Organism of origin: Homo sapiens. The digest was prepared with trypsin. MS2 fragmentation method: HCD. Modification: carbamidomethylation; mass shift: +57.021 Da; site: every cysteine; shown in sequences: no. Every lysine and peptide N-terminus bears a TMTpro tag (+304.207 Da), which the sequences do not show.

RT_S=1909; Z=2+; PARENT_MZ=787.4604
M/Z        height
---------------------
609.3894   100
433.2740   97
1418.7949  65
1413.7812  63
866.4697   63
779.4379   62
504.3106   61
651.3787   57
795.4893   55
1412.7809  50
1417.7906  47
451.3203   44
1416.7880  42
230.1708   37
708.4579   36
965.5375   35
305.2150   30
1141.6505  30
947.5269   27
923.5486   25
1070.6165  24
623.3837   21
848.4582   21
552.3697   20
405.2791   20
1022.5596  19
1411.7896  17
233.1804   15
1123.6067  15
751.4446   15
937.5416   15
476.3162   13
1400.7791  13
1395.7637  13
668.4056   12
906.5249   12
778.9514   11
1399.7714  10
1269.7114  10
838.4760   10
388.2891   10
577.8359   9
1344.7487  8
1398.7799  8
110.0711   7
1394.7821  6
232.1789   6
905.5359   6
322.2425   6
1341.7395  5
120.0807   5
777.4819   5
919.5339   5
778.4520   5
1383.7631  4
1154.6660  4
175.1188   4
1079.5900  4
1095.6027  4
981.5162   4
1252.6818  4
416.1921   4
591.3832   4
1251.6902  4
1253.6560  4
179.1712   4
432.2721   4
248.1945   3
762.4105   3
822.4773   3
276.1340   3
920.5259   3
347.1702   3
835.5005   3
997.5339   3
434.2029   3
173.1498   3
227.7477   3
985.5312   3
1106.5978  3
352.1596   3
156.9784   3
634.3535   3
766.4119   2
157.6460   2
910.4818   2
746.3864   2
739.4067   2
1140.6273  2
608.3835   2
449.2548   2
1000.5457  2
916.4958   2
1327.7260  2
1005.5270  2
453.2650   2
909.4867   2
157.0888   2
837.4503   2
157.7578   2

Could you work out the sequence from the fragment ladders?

For precursor m/z 787.4604 and charge 2+: neutral mass 1572.906 Da.

The y series is read from the C-terminus and starts from water plus a proton (19.018):
y1 451.3203: +432.3025 = K(+304.21)
y2 552.3697: +101.0494 = T
y3 609.3894: +57.0197 = G
y4 708.4579: +99.0685 = V
y5 795.4893: +87.0314 = S
y6 923.5486: +128.0593 = Q
y7 1070.6165: +147.0679 = F
y8 1141.6505: +71.0340 = A
What is left from the last y ion to MH+: 432.26 = Q with the terminal +304.21

Here is the b series, read from the N-terminus and starting from a proton (1.007):
b1 433.2740: +432.2667 = Q with the terminal +304.21
b2 504.3106: +71.0366 = A
b3 651.3787: +147.0681 = F
b4 779.4379: +128.0592 = Q
b5 866.4697: +87.0318 = S
b6 965.5375: +99.0678 = V
b7 1022.5596: +57.0221 = G
b8 1123.6067: +101.0471 = T
Going from the last b ion to the whole peptide (MH+ minus water): 432.30 = K(+304.21)

Match = QAFQSVGTK, mass (calc.) = 1572.912 Da.

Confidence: very strong
Identified fragments: 120.0807 (imm. F), 276.1340 (FQ internal), 305.2150 (intact tag), 347.1702 (AFQ internal), 405.2791 (a1), 433.2740 (b1), 434.2029 (AFQS internal), 451.3203 (y1), 476.3162 (a2), 504.3106 (b2), 552.3697 (y2), 591.3832 (y3-H2O), 609.3894 (y3), 623.3837 (a3), 634.3535 (b3-NH3), 651.3787 (b3), 708.4579 (y4), 751.4446 (a4), 762.4105 (b4-NH3), 777.4819 (y5-H2O), 778.4520 (parent-H2O^2), 778.9514 (parent-NH3^2), 779.4379 (b4), 795.4893 (y5), 838.4760 (a5), 848.4582 (b5-H2O), 866.4697 (b5), 905.5359 (y6-H2O), 906.5249 (y6-NH3), 923.5486 (y6), 937.5416 (a6), 947.5269 (b6-H2O), 965.5375 (b6), 1005.5270 (b7-NH3), 1022.5596 (b7), 1070.6165 (y7), 1123.6067 (b8), 1141.6505 (y8)